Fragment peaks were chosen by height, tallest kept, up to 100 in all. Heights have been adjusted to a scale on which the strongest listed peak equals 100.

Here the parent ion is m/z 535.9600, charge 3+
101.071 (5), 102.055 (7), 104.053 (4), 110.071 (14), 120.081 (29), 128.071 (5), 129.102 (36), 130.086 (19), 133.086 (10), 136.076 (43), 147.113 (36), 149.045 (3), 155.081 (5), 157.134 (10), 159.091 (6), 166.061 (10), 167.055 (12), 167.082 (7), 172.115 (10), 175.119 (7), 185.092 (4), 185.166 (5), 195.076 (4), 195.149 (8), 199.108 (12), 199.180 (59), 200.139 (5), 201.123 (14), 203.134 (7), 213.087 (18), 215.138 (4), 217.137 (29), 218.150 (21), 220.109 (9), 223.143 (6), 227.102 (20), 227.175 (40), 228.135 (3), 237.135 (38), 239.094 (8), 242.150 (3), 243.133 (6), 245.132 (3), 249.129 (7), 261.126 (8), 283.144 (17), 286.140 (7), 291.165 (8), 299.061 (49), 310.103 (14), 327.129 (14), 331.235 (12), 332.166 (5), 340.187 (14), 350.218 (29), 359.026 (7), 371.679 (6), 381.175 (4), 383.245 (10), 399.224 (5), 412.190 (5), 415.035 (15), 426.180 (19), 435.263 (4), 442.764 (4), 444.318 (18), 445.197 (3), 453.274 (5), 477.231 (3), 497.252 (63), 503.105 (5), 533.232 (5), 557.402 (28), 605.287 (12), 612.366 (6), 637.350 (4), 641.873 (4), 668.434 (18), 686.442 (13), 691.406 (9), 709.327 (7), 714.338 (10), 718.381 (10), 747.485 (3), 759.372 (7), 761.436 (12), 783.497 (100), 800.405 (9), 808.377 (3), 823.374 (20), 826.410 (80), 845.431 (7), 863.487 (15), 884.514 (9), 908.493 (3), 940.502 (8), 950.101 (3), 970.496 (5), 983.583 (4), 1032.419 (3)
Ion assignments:
- y(1) +K, 147.113
- y(2) +A, 218.150
- y(3) +L, 331.235
- y(4) +L, 444.318
- y(5) +I, 557.402
- y(6) +E, 686.442
- y(7) +P, 783.497
- b(2) +VH, 237.135
- b(3) +I, 350.218
- b(4) +M[Oxidation], 497.252
- b(4)(2+), 249.129
- b(6) +PD, 709.327
- b(7) +N, 823.374
- b(7)(2+), 412.190
- y(1)-H2O, 129.102
- y(1)-NH3, 130.086
- y(2)-H2O, 200.139
- y(2)-NH3, 201.123
- y(6)-H2O, 668.434
- y(7)-H2O(2+), 383.245
- internal-PDN, 327.129
- internal-PEI, 340.187
- E immonium, 102.055
- M immonium, 104.053
- H immonium, 110.071
Peptide candidates: {"VHIM[Oxidation]PDNPEILLAK": "very high"}
Molecular formula: C72H120N18O21S | Intensity explained: 40% | Cleavages seen: 11 of 13 | From protein: Nebulin isoform X1 (neb, A0AC58GGB3) | Protein positions: 1732-1745 | Taxon: Danio rerio

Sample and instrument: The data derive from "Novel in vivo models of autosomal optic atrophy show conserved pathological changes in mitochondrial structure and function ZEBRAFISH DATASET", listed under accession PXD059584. Taxon: Danio rerio. Conditions of this sample: material: larval heads. Cleaved with trypsin. The instrument used was Q Exactive. Fragment peaks have been charge-reduced to 1+ wherever their charge could be determined.